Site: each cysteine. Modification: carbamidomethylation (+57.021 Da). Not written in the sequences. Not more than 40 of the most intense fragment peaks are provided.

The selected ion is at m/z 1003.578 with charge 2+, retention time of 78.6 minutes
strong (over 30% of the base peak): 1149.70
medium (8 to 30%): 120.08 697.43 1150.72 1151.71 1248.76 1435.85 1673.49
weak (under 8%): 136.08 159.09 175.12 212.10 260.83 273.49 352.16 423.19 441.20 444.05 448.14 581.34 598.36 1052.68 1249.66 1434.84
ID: ISAGATAWVPLIEVPNLVR - fairly high, 90%
PTMs: none | Theoretical neutral mass: 2005.1360 Da | Backbone bonds with an ion: 6 of 18 | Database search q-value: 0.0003
Assignments:
mz,ion
159.09,imm W
175.12,y1
212.10,internal PN
581.34,y5-NH3
598.36,y5
697.43,y6
1149.70,y10
1248.76,y11
1434.84,y12

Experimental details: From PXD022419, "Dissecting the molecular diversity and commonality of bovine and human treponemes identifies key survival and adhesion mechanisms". Proteins were subjected to digestion with trypsin. The instrument in this experiment was Q Exactive.